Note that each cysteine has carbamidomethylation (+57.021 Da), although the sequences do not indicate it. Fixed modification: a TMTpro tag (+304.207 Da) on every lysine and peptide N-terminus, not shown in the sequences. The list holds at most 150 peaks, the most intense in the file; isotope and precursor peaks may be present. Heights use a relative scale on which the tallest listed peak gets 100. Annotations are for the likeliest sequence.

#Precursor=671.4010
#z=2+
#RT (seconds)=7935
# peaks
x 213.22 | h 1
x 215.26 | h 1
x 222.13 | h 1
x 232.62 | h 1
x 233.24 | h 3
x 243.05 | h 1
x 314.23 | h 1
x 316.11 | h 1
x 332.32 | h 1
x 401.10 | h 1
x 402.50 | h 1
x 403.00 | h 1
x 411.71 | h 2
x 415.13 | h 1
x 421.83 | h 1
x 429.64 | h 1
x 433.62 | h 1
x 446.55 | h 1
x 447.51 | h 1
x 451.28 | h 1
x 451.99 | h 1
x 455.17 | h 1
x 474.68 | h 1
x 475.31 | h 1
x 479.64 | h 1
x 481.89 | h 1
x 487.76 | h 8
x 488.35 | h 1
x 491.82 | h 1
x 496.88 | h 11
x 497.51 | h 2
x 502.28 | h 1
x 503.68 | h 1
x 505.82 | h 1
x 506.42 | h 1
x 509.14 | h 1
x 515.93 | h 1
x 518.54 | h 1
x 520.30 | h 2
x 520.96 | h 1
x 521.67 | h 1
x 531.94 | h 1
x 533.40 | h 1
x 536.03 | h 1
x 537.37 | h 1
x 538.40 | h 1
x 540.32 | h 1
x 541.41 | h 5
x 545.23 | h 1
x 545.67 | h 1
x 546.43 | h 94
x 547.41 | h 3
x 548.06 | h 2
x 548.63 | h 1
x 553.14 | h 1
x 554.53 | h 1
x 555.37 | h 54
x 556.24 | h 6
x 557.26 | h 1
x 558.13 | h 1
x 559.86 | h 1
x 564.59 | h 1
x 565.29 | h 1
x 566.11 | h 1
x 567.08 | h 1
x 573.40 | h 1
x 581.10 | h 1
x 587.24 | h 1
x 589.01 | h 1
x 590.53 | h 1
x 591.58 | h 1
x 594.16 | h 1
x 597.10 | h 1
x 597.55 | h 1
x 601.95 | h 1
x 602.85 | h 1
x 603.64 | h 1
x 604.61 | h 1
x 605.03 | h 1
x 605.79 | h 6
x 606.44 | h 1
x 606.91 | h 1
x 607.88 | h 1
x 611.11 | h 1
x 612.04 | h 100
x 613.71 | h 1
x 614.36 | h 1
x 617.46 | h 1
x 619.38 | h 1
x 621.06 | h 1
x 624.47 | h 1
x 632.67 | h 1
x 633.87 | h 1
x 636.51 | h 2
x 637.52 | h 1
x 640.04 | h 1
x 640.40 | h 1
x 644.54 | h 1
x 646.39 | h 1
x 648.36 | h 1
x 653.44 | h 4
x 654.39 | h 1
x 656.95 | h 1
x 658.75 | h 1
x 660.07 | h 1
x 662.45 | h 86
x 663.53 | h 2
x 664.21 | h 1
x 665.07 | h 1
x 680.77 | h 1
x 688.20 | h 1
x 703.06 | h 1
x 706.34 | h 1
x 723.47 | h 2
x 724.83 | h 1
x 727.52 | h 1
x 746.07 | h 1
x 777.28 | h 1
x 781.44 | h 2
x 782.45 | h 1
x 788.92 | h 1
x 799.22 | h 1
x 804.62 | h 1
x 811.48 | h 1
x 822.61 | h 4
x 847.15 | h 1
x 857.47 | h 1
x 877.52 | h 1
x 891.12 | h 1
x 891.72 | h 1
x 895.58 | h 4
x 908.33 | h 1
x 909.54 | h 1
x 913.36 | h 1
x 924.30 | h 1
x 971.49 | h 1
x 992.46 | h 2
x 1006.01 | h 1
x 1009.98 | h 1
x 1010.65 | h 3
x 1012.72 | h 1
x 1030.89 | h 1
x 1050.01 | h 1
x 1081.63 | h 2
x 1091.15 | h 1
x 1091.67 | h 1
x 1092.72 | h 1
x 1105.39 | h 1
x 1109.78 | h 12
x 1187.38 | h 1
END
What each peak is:
y2 233.24
y5 520.30
precursor-H2O(2+) 662.45
b5 822.61
b7 1010.65
b8 1109.78
Assignment: FLASVSTVLT
Posterior probability: 0.45
Alternatives: FIASVSTVLT (confidence 0.45)
Measured neutral mass: 1340.787 Da

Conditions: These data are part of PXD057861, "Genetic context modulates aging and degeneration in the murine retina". Sample: Mus musculus. Sample details: material: retina; mixed conditions: nine mouse strains at 4, 12 and 18 months, both sexes, plus pooled carrier channel. Proteins were proteolysed with trypsin. Which instrument and fragmentation? Orbitrap Eclipse and CID. Fragment tolerance: 0.5 m/z.